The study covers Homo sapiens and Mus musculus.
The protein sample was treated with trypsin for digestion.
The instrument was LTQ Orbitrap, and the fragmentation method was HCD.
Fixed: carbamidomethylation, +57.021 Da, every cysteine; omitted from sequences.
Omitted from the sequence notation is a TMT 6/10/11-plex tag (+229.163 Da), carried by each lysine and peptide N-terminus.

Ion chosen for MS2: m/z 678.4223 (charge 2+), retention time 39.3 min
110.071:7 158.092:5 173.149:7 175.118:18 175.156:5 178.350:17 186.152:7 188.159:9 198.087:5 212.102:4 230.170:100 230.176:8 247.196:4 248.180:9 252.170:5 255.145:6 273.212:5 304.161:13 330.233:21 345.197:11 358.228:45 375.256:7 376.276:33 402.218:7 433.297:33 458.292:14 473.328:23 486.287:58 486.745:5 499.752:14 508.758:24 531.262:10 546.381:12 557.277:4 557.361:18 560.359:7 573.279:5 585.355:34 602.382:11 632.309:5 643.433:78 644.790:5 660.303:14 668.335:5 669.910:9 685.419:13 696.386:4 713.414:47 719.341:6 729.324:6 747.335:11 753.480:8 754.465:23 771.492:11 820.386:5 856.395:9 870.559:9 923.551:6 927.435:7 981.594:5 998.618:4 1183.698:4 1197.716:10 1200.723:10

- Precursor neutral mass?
  The neutral mass is 1354.830 Da, from (m/z − 1.00728) × 2.

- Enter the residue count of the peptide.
  Residue count: 8.

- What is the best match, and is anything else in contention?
  - QQVQPLGK	firm, 99%

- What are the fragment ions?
  intact tag (230.170), a1 (330.233), b1 (358.228), y1 (376.276), y2 (433.297), a2 (458.292), b2 (486.287), y3 (546.381), a3 (557.361), b3 (585.355), y4 (643.433), p-NH3²⁺ (669.910), a4 (685.419), b4-NH3 (696.386), b4 (713.414), y5-NH3 (754.465), y5 (771.492), y6 (870.559), b6 (923.551), y7-NH3 (981.594), y7 (998.618)

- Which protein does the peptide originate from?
  Coiled-coil domain-containing protein 137 (CCDC137, Q6PK04, Homo sapiens), residues 27 to 34.

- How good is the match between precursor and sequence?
  The calculated m/z comes out at 678.4242, for an error of -2.8 ppm.

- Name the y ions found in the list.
  y1, y2, y3, y4, y5, y6 and y7.